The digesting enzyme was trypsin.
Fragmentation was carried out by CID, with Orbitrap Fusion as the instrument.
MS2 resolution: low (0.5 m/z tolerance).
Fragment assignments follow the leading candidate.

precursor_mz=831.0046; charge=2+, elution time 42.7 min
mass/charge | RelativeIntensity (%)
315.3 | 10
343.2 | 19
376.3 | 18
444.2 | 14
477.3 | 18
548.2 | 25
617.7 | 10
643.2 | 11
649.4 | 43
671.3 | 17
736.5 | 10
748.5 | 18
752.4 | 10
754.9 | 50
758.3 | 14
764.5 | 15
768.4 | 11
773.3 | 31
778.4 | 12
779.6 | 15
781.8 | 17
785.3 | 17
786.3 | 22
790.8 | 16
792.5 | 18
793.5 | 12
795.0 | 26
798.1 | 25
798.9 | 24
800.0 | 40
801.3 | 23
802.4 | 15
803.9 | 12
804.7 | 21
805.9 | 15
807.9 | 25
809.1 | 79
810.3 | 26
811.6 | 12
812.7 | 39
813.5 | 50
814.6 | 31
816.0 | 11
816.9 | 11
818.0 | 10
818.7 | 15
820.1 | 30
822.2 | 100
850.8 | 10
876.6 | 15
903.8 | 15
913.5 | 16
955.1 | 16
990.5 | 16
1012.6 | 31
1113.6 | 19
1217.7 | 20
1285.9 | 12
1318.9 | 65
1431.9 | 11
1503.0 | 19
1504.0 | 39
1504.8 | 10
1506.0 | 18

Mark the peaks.
y1+ = 376.3, y2+ = 477.3, y4+ = 649.4, y5+ = 748.5, y6+ = 876.6, y7+ = 990.5, y9+ = 1217.7, y10+ = 1318.9, b1+ = 343.2, b2+ = 444.2, b6+ = 913.5, b7+ = 1012.6, b8+ = 1113.6, b5-NH3+ = 768.4, a1+ = 315.3, prec-H2O++ = 822.2

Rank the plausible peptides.
(+229.16)-ITGK(+42.01)NQVTATK(+229.16)
Assignment confidence: almost certain, 99%

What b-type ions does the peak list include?
b1, b2, b6, b7 and b8.

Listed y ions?
y1, y2, y4, y5, y6, y7, y9 and y10.